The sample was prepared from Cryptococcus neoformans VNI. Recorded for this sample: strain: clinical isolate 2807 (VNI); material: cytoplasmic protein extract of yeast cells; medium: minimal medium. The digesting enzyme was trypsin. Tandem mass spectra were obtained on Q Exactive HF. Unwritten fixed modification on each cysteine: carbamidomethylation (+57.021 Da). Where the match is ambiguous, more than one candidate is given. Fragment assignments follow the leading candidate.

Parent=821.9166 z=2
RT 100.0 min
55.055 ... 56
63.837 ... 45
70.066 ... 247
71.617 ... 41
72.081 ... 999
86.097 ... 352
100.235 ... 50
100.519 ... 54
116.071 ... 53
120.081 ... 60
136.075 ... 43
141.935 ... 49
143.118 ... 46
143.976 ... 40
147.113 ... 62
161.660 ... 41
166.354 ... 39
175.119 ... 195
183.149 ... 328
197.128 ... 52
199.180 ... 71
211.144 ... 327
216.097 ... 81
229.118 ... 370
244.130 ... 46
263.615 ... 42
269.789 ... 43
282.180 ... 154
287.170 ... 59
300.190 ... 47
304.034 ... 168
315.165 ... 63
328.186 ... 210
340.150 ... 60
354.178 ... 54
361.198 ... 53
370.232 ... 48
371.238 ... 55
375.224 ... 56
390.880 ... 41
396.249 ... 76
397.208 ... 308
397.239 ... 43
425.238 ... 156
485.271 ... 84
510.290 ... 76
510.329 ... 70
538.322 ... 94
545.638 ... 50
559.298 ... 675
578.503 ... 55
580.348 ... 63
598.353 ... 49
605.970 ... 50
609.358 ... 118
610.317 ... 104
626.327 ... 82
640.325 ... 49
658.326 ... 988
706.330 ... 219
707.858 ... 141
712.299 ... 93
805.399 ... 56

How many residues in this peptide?
The peptide has 14 residues.

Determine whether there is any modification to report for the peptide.
Yes; oxidation on M10.

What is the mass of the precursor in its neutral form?
Result 1641.819 Da; calc: (m/z − 1.00728) × 2.

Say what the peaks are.
175.119,y(1) +R
361.198,y(2) +W
559.298,y(4) +PT
706.330,y(5) +M(+15.99)
805.399,y(6) +V
658.326,y(11)²⁺
707.858,y(12)²⁺ +V
229.118,b(2) +LD
328.186,b(3) +V
425.238,b(4) +P
538.322,b(5) +L
609.358,b(6) +A
626.327,y(11)-CH4SO²⁺
300.190,a(3)
510.329,a(5)
183.149,internal PL-CO
197.128,internal VP
211.144,internal PL
282.180,internal PLA
397.208,internal PLAD
610.317,internal PLADNV
70.066,imm(P)
72.081,imm(V)
86.097,imm(L/I)

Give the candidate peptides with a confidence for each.
LDVPLADNVM(+15.99)PTWR, 99%

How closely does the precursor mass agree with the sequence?
+0.1 ppm, based on a calculated m/z of 821.9165.